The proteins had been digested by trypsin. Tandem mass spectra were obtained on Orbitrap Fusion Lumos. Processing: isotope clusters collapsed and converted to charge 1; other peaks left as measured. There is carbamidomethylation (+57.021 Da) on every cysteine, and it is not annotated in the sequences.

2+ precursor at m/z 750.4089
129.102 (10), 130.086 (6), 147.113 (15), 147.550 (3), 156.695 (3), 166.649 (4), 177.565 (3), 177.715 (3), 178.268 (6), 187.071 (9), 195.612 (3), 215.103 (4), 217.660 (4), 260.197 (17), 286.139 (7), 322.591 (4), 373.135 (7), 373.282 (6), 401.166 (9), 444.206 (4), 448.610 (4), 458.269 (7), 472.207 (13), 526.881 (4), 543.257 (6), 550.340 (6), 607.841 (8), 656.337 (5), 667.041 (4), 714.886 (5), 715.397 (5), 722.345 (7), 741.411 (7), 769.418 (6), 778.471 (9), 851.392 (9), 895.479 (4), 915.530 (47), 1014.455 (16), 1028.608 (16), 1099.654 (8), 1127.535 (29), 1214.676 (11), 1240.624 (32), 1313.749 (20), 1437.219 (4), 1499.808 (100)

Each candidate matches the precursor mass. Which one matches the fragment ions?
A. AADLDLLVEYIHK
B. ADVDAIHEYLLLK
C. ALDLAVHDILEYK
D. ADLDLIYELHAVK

B fits best.

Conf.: 99%
Fragment annotation: y1-H2O (129.10), y1-NH3 (130.09), y1 (147.11), b2 (187.07), DV internal (215.10), y2 (260.20), b3 (286.14), y3 (373.28), b4 (401.17), a5 (444.21), y7 2+ (458.27), b5 (472.21), IHEY internal (543.26), y10 2+ (607.84), y12 2+ (714.89), b7 (722.35), precursor-H2O 2+ (741.41), y6 (778.47), b8 (851.39), y7 (915.53), b9 (1014.46), y8 (1028.61), y9 (1099.65), b10 (1127.54), y10 (1214.68), b11 (1240.62), y11 (1313.75), precursor (1499.81)